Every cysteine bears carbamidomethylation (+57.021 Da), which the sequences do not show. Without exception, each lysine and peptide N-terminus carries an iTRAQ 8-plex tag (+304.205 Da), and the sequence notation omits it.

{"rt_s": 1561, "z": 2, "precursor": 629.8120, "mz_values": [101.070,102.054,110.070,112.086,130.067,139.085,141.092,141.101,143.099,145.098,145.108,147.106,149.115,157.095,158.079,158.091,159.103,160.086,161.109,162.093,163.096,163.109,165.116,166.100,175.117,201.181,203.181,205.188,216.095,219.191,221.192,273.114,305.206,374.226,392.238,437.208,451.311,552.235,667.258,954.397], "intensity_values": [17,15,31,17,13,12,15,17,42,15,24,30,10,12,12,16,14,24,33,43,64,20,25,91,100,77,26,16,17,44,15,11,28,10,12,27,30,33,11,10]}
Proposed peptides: {"SSLN(deam)DFDR": 0.98}
Modified residues: deamidation on N4; Formula: C46[13C]7H83N14[15N]O20; Calculated mass: 1257.6144 Da; Precursor error: -3.9 ppm; Bonds covered: 5 of 7; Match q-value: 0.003; Precursor neutral mass: 1257.609 Da; Residues the ladder does not order: S2-L3, F6-D7
What each peak is:
mz,ion
175.117,y1
437.208,y3
552.235,y4
667.258,y5
392.238,b1
158.091,y1-NH3
273.114,y2-NH3
112.086,Imm-R-NH3
305.206,whole tag

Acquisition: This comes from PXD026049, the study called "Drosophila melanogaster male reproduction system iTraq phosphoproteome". Taxonomy: Drosophila melanogaster. Sample conditions: material: male reproductive system (testis, accessory gland, ejaculatory duct, ejaculatory bulb); extract: TiO2 phosphopeptide enrichment; mixed conditions: Wolbachia wMel-infected and uninfected males, 3 replicates each. The digestion used trypsin. Fragmentation: HCD; instrument: Q Exactive HF.